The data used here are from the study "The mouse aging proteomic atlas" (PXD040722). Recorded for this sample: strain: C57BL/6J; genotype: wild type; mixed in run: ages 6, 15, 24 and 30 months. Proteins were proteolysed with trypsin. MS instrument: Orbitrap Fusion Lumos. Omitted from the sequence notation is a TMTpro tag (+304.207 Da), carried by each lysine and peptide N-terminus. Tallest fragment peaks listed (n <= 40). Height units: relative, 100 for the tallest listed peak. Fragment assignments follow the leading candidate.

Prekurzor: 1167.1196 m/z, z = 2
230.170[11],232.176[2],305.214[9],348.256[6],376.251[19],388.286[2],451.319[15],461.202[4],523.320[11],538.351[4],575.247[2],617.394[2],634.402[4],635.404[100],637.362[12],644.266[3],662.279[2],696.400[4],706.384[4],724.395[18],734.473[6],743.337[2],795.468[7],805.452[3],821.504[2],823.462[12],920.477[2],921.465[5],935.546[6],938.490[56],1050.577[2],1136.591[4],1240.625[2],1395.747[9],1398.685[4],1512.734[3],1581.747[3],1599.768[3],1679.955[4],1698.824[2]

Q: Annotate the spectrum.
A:
451.319	y1 +K
538.351	y2 +S
635.404	y3 +P
734.473	y4 +V
821.504	y5 +S
935.546	y6 +N
1050.577	y7 +D
1395.747	y10 +PTF
376.251	b1 +A
523.320	b2 +F
637.362	b3 +N
724.395	b4 +S
823.462	b5 +V
938.490	b6 +D
1136.591	b8 +PT
1398.685	b10 +FD
1512.734	b11 +N
1599.768	b12 +S
1698.824	b13 +V
617.394	y3-H2O
706.384	b4-H2O
805.452	b5-H2O
920.477	b6-H2O
921.465	b6-NH3
1581.747	b12-H2O
348.256	a1
696.400	a4
795.468	a5
461.202	int(DPTF)
575.247	int(PTFDN)
662.279	int(PTFDNS)
305.214	cleaved tag

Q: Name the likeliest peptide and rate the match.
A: AFNSVDPTFDNSVPSK [99%]

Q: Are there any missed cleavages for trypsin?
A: It has none.